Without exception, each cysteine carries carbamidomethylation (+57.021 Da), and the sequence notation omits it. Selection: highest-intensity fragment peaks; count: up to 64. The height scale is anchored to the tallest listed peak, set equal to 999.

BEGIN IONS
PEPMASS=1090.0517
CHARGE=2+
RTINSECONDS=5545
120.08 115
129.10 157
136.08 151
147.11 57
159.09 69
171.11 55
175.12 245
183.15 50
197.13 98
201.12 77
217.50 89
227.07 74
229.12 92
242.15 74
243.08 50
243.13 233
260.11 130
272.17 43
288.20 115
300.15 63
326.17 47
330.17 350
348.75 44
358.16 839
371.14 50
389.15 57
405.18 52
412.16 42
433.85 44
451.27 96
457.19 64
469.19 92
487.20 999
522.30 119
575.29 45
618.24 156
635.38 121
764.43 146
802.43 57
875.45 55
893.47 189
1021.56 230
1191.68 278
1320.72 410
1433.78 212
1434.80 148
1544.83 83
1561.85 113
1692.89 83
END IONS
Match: [Formyl]-TDLEMQIEGLKEELAYLR
ID confidence: highly likely
Modified residues: formylation on the N-terminus | Elemental formula: C95H155N23O33S | Calculated monoisotopic mass: 2178.0878 Da | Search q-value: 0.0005 | From protein: Keratin, type I cytoskeletal 16 (KRT16, P08779) | Protein's organism: Homo sapiens | Observed mass: 2178.089 Da | Residues whose order the peaks leave open: T1-L3, G9-L10
Annotated peaks:
- y1, 175.12
- y2, 288.20
- y3, 451.27
- y4, 522.30
- y5, 635.38
- y6, 764.43
- y7, 893.47
- y8, 1021.56
- y10, 1191.68
- y11, 1320.72
- y12, 1433.78
- y13, 1561.85
- y14, 1692.89
- b3, 358.16
- b4, 487.20
- b5, 618.24
- y13-NH3, 1544.83
- b2-H2O, 227.07
- b4-H2O, 469.19
- a3, 330.17
- int. GL, 171.11
- int. DL-CO, 201.12
- int. DL, 229.12
- int. QI, 242.15
- int. LE, 243.13
- int. MQ, 260.11
- int. IEG, 300.15
- int. EMQ-H2O, 371.14
- int. EMQ, 389.15
- immonium Y, 136.08

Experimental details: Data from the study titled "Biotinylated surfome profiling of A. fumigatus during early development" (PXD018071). organism=Aspergillus fumigatus CEA10. Recorded for this sample: strain: CEA10; extract: SDS buffer extract. For digestion, trypsin was used. Run on Q Exactive HF.